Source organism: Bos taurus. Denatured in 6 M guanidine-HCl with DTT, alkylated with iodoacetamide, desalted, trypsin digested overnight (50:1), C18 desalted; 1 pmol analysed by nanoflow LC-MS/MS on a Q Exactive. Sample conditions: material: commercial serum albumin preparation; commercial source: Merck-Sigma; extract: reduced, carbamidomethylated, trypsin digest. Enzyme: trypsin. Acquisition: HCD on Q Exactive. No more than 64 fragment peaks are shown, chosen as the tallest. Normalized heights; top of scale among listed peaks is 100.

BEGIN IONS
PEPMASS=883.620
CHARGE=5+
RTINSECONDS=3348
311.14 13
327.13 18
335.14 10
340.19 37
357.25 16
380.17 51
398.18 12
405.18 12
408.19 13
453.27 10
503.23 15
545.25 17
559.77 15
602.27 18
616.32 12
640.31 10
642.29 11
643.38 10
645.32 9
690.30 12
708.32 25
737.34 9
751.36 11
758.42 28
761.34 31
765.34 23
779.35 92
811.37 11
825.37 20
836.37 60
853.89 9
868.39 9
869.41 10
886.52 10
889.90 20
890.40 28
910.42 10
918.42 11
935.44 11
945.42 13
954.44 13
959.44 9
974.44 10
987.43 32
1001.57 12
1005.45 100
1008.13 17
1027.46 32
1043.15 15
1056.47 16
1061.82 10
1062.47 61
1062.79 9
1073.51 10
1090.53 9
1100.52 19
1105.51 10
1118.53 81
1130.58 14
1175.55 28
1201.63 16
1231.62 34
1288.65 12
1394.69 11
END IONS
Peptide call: HPYFYAPELLYYANK[Carbamidomethyl]YNGVFQEC[Carbamidomethyl]C[Carbamidomethyl]QAEDKGAC[Carbamidomethyl]LLPK
Certainty: 0.35
Runners-up: none in contention
Neutral mass: 4413.064 Da
Explained peaks:
311.14  internal-YF
327.13  internal-YY
335.14  internal-YNG
340.19  internal-PEL
357.25  y3
380.17  b3-H2O
398.18  b3
405.18  internal-FQE
408.19  internal-PYF
453.27  internal-PELL
503.23  b8^2
545.25  b4
559.77  b9^2
616.32  b10^2
642.29  internal-PYFYA
690.30  b5-H2O
708.32  b5
737.34  y19^3
758.42  y7
761.34  b6-H2O
779.35  b6
825.37  y14^2
886.52  y8
889.90  y15^2
890.40  y15^2 isotope
945.42  y16-NH3^2
987.43  b8-H2O
1005.45  b8
1027.46  y17^2
1061.82  y26^3
1090.53  a9
1100.52  b9-H2O
1105.51  y19^2
1118.53  b9
1130.58  y10
1201.63  y11
1231.62  b10
1394.69  b11